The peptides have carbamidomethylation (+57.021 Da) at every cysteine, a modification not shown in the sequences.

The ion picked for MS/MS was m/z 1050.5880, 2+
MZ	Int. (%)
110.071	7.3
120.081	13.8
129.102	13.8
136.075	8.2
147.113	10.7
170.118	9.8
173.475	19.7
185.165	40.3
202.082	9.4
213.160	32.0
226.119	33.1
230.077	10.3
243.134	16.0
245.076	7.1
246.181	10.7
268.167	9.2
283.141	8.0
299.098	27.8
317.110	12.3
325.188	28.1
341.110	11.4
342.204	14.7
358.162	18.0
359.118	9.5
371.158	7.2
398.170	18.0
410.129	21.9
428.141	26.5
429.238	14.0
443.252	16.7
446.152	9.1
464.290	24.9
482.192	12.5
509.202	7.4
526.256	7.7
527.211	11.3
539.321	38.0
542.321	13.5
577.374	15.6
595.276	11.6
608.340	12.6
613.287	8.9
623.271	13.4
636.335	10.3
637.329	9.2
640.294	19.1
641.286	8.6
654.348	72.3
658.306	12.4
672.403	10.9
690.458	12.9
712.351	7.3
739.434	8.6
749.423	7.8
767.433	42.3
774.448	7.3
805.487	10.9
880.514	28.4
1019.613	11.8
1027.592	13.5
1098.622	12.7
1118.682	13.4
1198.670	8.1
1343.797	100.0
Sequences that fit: {"VLEDNSVPQVK[+86.0368]DIIFAVK": 0.90}
Molecular formula: C96H158N22O30 | Theoretical neutral mass: 2099.1514 Da | Precursor error: +4.8 ppm | Matched intensity: 63% | Bonds covered: 12 of 17 | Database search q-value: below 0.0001 | From protein: Pyruvate dehydrogenase E1 component subunit beta, mitochondrial (Pdhb, Q9D051) | Residues: 337-354 | Taxon: Mus musculus | Measured neutral mass: 2099.161 Da | Residues whose order the peaks leave open: V1-L2, D4-S6, P8-Q9, F15-A16
Annotation:
| m/z | ion |
|---|---|
| 120.081 | F immonium |
| 129.102 | y1-H2O |
| 147.113 | y1 |
| 185.165 | a2 |
| 213.160 | b2 |
| 246.181 | y2 |
| 299.098 | DNS-H2O internal |
| 317.110 | DNS internal |
| 325.188 | VPQ internal |
| 341.110 | EDN-H2O internal |
| 342.204 | b3 |
| 358.162 | LED internal |
| 359.118 | EDN internal |
| 429.238 | VK[+86.0368]D internal |
| 443.252 | K[+86.0368]DI internal |
| 446.152 | EDNS internal |
| 464.290 | y4 |
| 539.321 | PQVK[+86.0368] internal |
| 542.321 | VK[+86.0368]DI internal |
| 577.374 | y5 |
| 640.294 | b6-H2O |
| 641.286 | b6-NH3 |
| 654.348 | PQVK[+86.0368]D internal |
| 658.306 | b6 |
| 672.403 | y11 2+ |
| 690.458 | y6 |
| 767.433 | PQVK[+86.0368]DI internal |
| 805.487 | y7 |
| 1019.613 | y8 |
| 1118.682 | y9 |
| 1343.797 | y11 |

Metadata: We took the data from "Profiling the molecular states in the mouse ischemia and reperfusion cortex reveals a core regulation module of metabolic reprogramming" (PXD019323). The specimen is from Mus musculus. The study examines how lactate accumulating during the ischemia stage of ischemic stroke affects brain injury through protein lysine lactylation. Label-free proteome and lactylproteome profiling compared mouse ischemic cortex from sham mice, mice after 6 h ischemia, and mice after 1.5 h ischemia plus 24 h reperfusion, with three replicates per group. Protease used: trypsin. Instrument: Q Exactive Plus; fragmentation: HCD.